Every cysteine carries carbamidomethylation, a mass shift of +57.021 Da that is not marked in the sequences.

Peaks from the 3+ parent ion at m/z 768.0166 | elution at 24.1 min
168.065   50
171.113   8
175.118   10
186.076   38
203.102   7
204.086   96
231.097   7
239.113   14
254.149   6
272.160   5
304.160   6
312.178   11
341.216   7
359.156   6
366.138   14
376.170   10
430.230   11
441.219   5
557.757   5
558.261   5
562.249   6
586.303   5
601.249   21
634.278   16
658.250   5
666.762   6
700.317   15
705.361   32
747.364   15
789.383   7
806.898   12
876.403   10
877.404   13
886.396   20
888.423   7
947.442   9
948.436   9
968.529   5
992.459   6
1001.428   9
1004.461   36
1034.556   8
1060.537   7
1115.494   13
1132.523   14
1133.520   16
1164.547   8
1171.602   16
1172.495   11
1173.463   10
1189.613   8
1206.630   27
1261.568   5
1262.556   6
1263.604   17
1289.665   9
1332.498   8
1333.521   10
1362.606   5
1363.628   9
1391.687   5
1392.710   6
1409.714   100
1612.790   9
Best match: THHWN[Glycan:HexNAc3Hex3]ITAVK 0.90
Elemental formula: C97H152N20O44 | Precursor mass error: +0.4 ppm | Explained intensity: 50% | Observed mass: 2301.028 Da | Residues the ladder does not order: T1-H2, N5-I6, T7-V9
Explained peaks: 168.07 ox HexNAc-2H2O; 171.11 internal-AV; 186.08 ox HexNAc-H2O; 204.09 ox HexNAc; 239.11 b2; 254.15 internal-TAV-H2O; 272.16 internal-TAV; 366.14 ox HexHexNAc; 376.17 b3; 562.25 b4; 700.32 Y5^3+; 705.36 Y1^2+; 789.38 b6; 806.90 Y2^2+; 968.53 y8; 1060.54 b9; 1206.63 Y0; 1409.71 Y1; 1612.79 Y2

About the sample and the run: The sample was obtained from Homo sapiens. The sample: material: saliva. The protease here was trypsin. These are HCD spectra acquired on Q Exactive.